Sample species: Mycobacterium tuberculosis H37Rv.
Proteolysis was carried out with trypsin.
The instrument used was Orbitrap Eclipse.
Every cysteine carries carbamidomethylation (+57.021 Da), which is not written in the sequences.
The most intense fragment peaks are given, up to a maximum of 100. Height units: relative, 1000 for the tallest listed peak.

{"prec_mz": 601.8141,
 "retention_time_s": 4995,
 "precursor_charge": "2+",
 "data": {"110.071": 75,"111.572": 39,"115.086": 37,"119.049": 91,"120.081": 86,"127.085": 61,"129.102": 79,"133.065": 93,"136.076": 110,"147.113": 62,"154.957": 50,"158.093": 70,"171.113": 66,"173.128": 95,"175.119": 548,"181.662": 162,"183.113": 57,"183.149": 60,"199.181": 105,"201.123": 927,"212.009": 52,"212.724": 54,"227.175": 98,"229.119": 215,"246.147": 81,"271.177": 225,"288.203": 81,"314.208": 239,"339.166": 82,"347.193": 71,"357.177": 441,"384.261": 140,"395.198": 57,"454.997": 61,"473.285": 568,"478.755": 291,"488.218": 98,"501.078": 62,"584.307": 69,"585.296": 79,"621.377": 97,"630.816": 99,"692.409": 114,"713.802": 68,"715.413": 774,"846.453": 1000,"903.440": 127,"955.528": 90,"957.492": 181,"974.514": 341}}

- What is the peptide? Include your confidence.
  DLQMLEGQLR [99%]

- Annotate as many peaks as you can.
  158.09 [y1-NH3] | 175.12 [y1] | 201.12 [a2] | 229.12 [b2] | 271.18 [y2-NH3] | 288.20 [y2] | 339.17 [b3-H2O] | 357.18 [b3] | 473.29 [y4] | 478.76 [y8-H2O²⁺] | 488.22 [b4] | 585.30 [y5-NH3] | 715.41 [y6] | 846.45 [y7] | 957.49 [y8-NH3] | 974.51 [y8]

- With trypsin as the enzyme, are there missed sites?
  None present.